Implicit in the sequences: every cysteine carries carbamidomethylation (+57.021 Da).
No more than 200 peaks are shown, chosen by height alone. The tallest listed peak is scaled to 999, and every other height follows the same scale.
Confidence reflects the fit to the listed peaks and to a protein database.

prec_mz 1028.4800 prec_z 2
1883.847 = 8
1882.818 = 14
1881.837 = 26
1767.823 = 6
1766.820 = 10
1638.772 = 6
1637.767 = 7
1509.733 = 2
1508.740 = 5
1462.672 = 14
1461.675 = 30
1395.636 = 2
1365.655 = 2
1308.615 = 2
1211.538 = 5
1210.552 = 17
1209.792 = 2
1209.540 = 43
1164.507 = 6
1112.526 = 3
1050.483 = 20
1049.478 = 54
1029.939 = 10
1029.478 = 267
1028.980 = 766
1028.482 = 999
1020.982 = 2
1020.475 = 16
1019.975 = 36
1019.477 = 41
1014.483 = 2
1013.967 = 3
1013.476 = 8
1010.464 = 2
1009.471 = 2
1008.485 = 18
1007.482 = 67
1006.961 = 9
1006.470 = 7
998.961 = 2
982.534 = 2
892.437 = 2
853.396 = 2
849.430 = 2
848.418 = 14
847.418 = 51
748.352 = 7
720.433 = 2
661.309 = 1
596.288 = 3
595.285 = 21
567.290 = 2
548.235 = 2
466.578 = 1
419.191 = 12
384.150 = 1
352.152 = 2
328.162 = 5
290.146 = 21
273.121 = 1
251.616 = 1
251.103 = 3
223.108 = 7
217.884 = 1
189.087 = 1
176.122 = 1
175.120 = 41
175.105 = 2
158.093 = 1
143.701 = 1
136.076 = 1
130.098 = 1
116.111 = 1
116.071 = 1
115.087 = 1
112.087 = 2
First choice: SYTSRPSLDSDVSLEEDR 99%
Modified residues: none
Formula: C84H134N24O36
Precursor error: +3.0 ppm
Explained intensity: 96%
Bond coverage: 12 of 17
Interpreted peaks: 112.087 is imm R-NH3 | 136.076 is imm Y | 158.093 is y1-NH3 | 175.120 is y1 | 176.122 is y1 13C | 189.087 is internal TS | 223.108 is a2 | 251.103 is b2 | 273.121 is y2-NH3 | 290.146 is y2 | 352.152 is b3 | 419.191 is y3 | 548.235 is y4 | 567.290 is a5 | 595.285 is b5 | 596.288 is b5 13C | 661.309 is y5 | 748.352 is y6 | 847.418 is y7 | 848.418 is y7 13C | 1007.482 is b9 | 1008.485 is b9 13C | 1019.477 is prec-H2O 2+ | 1019.975 is prec-H2O 2+ 13C | 1020.475 is prec-H2O 2+ 13C2 | 1020.982 is prec-H2O 2+ 13C3 | 1028.482 is prec 2+ | 1028.980 is prec 2+ 13C | 1029.478 is prec 2+ 13C2 | 1049.478 is y9 | 1050.483 is y9 13C | 1164.507 is y10 | 1209.540 is b11 | 1210.552 is b11 13C | 1308.615 is b12 | 1395.636 is b13 | 1461.675 is y13 | 1462.672 is y13 13C | 1508.740 is b14 | 1509.733 is b14 13C | 1637.767 is b15 | 1638.772 is b15 13C | 1766.820 is b16 | 1767.823 is b16 13C | 1881.837 is b17

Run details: Origin (species): Homo sapiens. Fragmentation = HCD.